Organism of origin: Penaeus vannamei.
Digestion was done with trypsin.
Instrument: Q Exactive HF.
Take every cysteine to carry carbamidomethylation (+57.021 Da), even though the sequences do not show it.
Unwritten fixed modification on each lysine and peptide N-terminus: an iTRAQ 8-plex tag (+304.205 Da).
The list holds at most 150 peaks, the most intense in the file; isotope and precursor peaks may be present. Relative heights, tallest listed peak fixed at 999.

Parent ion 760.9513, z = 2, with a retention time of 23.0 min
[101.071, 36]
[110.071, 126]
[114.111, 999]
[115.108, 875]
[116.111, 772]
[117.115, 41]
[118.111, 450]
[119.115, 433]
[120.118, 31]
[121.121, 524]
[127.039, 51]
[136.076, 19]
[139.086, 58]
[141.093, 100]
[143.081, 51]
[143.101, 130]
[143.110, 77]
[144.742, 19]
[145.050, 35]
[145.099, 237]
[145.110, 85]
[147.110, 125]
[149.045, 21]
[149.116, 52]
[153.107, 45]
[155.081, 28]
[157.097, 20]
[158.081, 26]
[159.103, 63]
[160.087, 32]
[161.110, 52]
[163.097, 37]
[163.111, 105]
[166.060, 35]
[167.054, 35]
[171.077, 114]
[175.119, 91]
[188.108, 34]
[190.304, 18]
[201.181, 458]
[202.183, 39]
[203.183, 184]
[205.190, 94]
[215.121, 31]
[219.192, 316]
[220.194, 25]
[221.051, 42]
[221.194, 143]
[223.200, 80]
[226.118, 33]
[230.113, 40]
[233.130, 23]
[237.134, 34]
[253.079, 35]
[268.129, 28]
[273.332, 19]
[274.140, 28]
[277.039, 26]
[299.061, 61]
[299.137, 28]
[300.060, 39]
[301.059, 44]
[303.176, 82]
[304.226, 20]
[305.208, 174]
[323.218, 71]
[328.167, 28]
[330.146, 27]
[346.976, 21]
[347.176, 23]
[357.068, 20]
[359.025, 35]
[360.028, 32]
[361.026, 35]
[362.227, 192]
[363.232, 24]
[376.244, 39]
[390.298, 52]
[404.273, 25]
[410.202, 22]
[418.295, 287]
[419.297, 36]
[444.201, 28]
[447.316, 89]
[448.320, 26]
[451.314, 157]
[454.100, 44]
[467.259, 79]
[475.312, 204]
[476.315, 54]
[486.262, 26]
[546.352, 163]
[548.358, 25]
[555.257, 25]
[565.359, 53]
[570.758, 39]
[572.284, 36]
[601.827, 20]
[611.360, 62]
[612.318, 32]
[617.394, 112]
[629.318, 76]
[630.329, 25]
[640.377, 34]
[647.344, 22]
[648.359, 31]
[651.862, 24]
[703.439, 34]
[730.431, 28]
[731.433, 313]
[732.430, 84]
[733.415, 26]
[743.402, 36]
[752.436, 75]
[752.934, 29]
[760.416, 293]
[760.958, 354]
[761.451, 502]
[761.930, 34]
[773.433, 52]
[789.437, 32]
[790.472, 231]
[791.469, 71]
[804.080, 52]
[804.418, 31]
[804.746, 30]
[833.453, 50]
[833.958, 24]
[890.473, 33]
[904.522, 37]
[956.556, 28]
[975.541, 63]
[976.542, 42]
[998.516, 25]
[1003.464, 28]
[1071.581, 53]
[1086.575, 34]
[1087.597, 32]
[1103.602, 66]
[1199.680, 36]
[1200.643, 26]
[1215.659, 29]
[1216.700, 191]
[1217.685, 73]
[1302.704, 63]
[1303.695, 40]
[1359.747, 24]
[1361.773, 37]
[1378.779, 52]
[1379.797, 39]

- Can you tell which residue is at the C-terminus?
  Residue: lysine (K).

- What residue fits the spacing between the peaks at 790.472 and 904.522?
  The peaks are 114.050 apart, matching asparagine (N) with residue mass 114.043.

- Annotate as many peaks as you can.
  * 451.31 = y1 +K
* 565.36 = y2 +N
* 790.47 = y4 +PQ
* 904.52 = y5 +N
* 975.54 = y6 +A
* 1103.60 = y7 +Q
* 418.30 = b1 +L
* 546.35 = b2 +Q
* 617.39 = b3 +A
* 731.43 = b4 +N
* 956.56 = b6 +PQ
* 773.43 = y4-NH3
* 1086.58 = y7-NH3
* 390.30 = a1
* 703.44 = a4
* 752.44 = precursor-NH3++
* 101.07 = immonium Q
* 114.11 = reporter
* 115.11 = reporter
* 116.11 = reporter
* 117.12 = reporter
* 118.11 = reporter
* 119.12 = reporter
* 120.12 = reporter
* 121.12 = reporter
* 419.30 = b1 iso1
* 732.43 = b4 iso1
* 752.93 = precursor-NH3++ iso1
* 791.47 = y4 iso1
* 976.54 = y6 iso1

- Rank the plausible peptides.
  LQANPQNK (prob. 98%)

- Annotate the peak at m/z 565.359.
  Peak at m/z 565.359, assigned y2: the last 2 residues (NK), charge 1+.

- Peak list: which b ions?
  b1, b2, b3, b4 and b6.

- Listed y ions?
  y1, y2, y4, y5, y6 and y7.